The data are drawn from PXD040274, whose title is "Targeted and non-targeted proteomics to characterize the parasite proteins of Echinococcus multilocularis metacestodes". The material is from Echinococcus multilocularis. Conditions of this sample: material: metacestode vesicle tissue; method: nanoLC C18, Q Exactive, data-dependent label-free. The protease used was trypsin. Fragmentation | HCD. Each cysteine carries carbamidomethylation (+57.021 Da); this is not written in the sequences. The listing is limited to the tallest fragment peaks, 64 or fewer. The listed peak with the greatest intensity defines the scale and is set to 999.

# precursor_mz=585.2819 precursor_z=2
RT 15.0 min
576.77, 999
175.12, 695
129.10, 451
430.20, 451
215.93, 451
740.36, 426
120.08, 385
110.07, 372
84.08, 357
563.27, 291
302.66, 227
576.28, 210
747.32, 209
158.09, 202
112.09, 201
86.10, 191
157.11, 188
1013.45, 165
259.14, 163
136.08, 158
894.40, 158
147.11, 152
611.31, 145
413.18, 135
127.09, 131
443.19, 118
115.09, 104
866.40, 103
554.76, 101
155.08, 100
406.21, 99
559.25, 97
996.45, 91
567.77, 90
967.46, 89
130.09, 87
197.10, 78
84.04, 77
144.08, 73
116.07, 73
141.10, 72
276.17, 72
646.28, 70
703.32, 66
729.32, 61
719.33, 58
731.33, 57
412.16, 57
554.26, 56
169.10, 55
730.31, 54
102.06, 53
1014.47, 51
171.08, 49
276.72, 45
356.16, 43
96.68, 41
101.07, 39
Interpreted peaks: 84.04 immonium E-H2O, 102.06 immonium E, 112.09 immonium R-NH3, 120.08 immonium F, 157.11 y1-H2O, 158.09 y1-NH3, 175.12 y1, 197.10 b2-NH3, 259.14 y2-NH3, 276.17 y2, 406.21 y3-NH3, 413.18 b4-NH3, 430.20 b4, 559.25 b5, 576.28 p-H2O++, 576.77 p-NH3++, 611.31 y5, 646.28 b6, 719.33 a7, 729.32 b7-H2O, 740.36 y6, 747.32 b7, 866.40 a8, 894.40 b8, 1013.45 y9
Proposed sequence: RGTDESTFTR
Confidence in the match: 99%
Could also be: nothing close
Chemical formula: C47H76N16O19
Backbone bonds with an ion: 7 of 9
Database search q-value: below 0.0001
Protein: Annexin (EmuJ_000243700, A0A087W1L5)
Organism: Echinococcus multilocularis
Order not shown by the fragments: G2-D4